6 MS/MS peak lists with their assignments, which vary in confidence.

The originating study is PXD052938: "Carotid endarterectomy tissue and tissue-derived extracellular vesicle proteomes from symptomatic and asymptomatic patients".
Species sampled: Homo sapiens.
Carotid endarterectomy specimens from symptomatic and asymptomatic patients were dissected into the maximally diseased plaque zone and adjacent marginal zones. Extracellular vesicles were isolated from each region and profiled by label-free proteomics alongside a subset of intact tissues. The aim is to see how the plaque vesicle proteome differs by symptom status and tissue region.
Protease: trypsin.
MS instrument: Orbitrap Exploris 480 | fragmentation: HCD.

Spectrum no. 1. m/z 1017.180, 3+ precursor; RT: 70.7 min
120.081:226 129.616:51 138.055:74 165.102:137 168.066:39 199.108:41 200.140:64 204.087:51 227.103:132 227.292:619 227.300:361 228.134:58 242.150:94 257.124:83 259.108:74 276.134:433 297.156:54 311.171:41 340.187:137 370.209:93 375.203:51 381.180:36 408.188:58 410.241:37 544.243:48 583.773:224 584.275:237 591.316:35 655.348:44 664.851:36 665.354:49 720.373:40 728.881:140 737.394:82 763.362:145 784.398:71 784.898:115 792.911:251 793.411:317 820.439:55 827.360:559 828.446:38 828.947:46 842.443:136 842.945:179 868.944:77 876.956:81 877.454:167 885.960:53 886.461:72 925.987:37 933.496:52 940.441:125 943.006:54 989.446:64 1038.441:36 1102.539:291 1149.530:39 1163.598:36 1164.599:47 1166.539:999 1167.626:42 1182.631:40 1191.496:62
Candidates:
1) FQVDNNN(+0.98)RLLLQQVSLPELPGEYSM(+15.99)K, toss-up
2) FQVDN(+0.98)NNRLLLQQVSLPELPGEYSM(+15.99)K, long shot
3) FQVDNN(+0.98)NRLLLQQVSLPELPGEYSM(+15.99)K, long shot
Localization is not certain.
Protein's organism: Homo sapiens; Observed mass: 3048.518 Da
Peak labels, taking the likeliest candidate:
  120.08 imm F
  199.11 internal PE-CO
  200.14 internal QV-CO
  227.10 internal PE
  228.13 internal QV
  242.15 internal LQ
  257.12 internal QQ
  259.11 b2-NH3
  276.13 b2
  340.19 internal LPE
  370.21 internal LQQ
  375.20 b3
  381.18 y3
  544.24 y4
  583.77 y10^2
  584.28 y10^2 iso1
  664.85 b11^2
  665.35 b11^2 iso1
  720.37 b12-NH3^2
  728.88 b12^2
  763.36 y7-CH4SO
  784.40 b13-NH3^2
  784.90 b13-NH3^2 iso1
  792.91 b13^2
  793.41 b13^2 iso1
  827.36 y7
  842.44 b14^2
  842.95 b14^2 iso1
  876.96 b15-H2O^2
  877.45 b15-NH3^2
  885.96 b15^2
  886.46 b15^2 iso1
  933.50 b16-H2O^2
  940.44 y8
  989.45 b8
  1102.54 y10-CH4SO
  1166.54 y10

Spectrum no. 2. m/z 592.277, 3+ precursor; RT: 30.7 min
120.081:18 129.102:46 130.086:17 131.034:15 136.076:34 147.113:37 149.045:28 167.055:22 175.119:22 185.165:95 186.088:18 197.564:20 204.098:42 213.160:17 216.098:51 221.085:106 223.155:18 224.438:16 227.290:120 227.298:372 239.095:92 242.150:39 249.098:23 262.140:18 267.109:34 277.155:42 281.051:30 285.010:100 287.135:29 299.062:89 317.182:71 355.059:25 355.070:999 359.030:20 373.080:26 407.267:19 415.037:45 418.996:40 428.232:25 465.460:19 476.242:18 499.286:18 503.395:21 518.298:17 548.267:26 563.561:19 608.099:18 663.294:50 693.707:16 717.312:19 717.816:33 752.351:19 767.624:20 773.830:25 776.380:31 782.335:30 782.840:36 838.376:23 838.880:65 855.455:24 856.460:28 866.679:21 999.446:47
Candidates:
1) VIEHIM(+31.99)EDLDTNADK, toss-up
Observed mass: 1773.809 Da
Peak labels:
  129.10 y1-H2O
  130.09 y1-NH3
  147.11 y1
  185.17 a2
  213.16 b2
  262.14 y2
  548.27 y5
  663.29 y6
  717.31 y12^2
  717.82 y12^2 iso1
  776.38 y7
  838.38 y14^2
  999.45 b8

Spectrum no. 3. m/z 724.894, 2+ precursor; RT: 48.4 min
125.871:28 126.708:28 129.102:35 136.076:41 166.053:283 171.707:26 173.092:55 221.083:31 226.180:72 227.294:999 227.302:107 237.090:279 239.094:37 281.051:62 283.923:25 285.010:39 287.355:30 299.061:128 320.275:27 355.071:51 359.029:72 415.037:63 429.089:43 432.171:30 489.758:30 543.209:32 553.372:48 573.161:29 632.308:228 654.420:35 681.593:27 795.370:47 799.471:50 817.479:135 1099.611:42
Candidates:
1) KLTPITYPQGLAM(+15.99), near certain
Chemical formula: C66H109N15O19S; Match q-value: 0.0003; Protein's organism: Homo sapiens; Observed mass: 1447.773 Da
Peak labels:
  136.08 imm Y
  166.05 y1
  173.09 y2-CH4SO
  237.09 y2
  553.37 b5
  632.31 y6
  654.42 b6
  795.37 y7
  799.47 b7-H2O
  817.48 b7
  1099.61 b10

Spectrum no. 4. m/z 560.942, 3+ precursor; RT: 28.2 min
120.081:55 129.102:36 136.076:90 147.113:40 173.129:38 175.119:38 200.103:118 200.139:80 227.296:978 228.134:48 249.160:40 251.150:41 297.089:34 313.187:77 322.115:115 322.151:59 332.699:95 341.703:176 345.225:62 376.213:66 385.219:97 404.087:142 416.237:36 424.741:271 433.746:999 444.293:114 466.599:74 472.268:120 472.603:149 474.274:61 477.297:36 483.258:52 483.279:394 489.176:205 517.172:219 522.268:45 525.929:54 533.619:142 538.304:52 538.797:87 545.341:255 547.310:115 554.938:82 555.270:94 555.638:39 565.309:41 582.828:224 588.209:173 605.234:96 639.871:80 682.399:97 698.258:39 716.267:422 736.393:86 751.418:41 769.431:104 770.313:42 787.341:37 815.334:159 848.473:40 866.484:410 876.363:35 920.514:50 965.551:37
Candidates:
1) DC(+47.98)HLAQVPSHTVVAR, very likely
Chemical formula: C69H113N23O24S; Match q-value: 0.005; Protein's organism: Homo sapiens; Observed mass: 1679.804 Da
Peak labels:
  175.12 y1
  200.10 internal AQ
  200.14 internal QV-CO
  228.13 internal QV
  251.15 internal HL
  313.19 internal LAQ
  322.15 internal PSH
  332.70 y6-H2O^2
  341.70 y6^2
  345.23 y3
  376.21 y7-H2O^2
  385.22 y7^2
  404.09 b3
  424.74 y8-H2O^2
  433.75 y8^2
  444.29 y4
  472.27 y13^3
  472.60 y13^3 iso1
  474.27 y9-H2O^2
  483.28 y9^2
  489.18 a4
  517.17 b4
  522.27 internal PSHTV
  538.30 y10-H2O^2
  538.80 y10-NH3^2
  545.34 y5
  547.31 y10^2
  554.94 p-H2O^3
  555.27 p-NH3^3
  582.83 y11^2
  588.21 b5
  682.40 y6
  698.26 b6-H2O
  716.27 b6
  751.42 y7-H2O
  769.43 y7
  787.34 a7
  815.33 b7
  848.47 y8-H2O
  866.48 y8
  965.55 y9

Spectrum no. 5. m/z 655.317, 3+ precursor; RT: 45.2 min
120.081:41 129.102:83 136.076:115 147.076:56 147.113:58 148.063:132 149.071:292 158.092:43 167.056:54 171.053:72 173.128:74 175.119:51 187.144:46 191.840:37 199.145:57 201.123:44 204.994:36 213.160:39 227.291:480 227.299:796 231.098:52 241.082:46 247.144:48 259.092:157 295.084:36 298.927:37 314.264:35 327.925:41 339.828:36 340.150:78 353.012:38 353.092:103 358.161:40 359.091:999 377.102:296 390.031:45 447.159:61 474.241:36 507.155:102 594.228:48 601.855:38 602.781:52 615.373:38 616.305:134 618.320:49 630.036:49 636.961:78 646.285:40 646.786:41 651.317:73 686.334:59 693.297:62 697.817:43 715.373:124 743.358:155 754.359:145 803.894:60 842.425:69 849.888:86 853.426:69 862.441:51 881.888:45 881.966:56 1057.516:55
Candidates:
1) EEVVLW(+3.99)M(+15.99)NTVGPYHNR, very likely
Chemical formula: C86H130N24O27S; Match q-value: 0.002; Protein's organism: Homo sapiens; Observed mass: 1962.929 Da
Peak labels:
  136.08 imm Y
  158.09 y1-NH3
  175.12 y1
  231.10 a2
  241.08 b2-H2O
  259.09 b2
  340.15 b3-H2O
  358.16 b3
  602.78 y10^2
  686.33 y5
  697.82 y11^2
  743.36 y6
  754.36 y12^2
  803.89 y13^2
  842.43 y7
  853.43 y14^2
  1057.52 y9

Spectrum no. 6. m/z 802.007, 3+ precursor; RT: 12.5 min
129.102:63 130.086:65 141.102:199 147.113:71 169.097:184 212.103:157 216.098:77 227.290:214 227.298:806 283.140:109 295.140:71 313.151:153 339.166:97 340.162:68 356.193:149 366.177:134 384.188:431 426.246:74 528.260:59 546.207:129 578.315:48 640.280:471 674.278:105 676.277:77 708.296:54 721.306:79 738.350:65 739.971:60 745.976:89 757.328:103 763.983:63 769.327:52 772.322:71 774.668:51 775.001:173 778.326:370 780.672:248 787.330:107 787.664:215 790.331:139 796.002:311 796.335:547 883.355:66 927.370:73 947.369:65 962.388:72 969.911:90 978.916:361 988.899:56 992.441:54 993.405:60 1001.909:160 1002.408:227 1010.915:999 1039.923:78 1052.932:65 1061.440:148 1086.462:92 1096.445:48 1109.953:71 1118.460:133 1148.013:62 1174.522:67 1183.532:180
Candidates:
1) APNTPASGANGDGSM(+15.99)SQTQSGSTVK, carrying a potassium ion in place of a proton (+37.956 Da) at an undetermined site, toss-up
Observed mass: 2402.999 Da
Peak labels:
  129.10 y1-H2O
  130.09 y1-NH3
  141.10 a2
  147.11 y1
  169.10 b2
  212.10 internal PN
  216.10 internal NT
  283.14 b3
  295.14 internal PNT-H2O
  313.15 internal PNT
  356.19 a4
  366.18 b4-H2O
  384.19 b4
  578.32 y6
  745.98 y23^3
  778.33 y24^3
  780.67 p-CH4SO^3
  796.00 p-H2O^3
  796.34 p-NH3^3
  883.36 y18^2
  962.39 y20^2
  978.92 y21-CH4SO^2
  1001.91 y21-H2O^2
  1002.41 y21-NH3^2
  1010.92 y21^2
  1052.93 y22-NH3^2
  1061.44 y22^2
  1086.46 y23-CH4SO^2
  1109.95 y23-NH3^2
  1118.46 y23^2